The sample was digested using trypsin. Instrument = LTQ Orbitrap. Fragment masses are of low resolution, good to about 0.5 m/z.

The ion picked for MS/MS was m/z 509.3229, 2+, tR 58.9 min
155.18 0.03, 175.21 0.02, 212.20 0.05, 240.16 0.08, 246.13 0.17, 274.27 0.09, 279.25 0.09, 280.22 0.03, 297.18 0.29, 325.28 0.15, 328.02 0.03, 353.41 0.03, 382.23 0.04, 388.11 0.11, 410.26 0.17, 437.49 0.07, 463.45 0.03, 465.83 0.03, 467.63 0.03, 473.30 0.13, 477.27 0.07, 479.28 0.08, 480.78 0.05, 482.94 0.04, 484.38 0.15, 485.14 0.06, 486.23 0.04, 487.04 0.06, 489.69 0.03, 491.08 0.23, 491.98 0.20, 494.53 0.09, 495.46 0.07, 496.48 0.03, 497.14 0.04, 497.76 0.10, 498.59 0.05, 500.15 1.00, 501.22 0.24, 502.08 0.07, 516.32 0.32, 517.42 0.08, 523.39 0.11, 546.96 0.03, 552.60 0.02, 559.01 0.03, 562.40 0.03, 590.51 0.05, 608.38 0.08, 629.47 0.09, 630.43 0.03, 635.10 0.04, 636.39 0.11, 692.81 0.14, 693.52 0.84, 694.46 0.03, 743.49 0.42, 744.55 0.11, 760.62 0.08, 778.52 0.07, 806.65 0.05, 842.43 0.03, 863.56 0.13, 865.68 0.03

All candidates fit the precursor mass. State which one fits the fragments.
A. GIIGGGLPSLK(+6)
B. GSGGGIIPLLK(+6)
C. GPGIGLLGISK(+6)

GPGIGLLGISK(+6), choice C. In terms of matched b and y ions, the counts are 3 for A, 3 for B and 17 for C.

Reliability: 0.99
Marked peaks:
y2 240.16
y4 410.26
y5 523.39
y6 636.39
y7 693.52
y8 806.65
y9 863.56
y10^2 480.78
b2 155.18
b3 212.20
b4 325.28
b5 382.23
b7 608.38
b9 778.52
b6-18 477.27
a4 297.18
precursor-18^2 500.15
y7 13C 694.46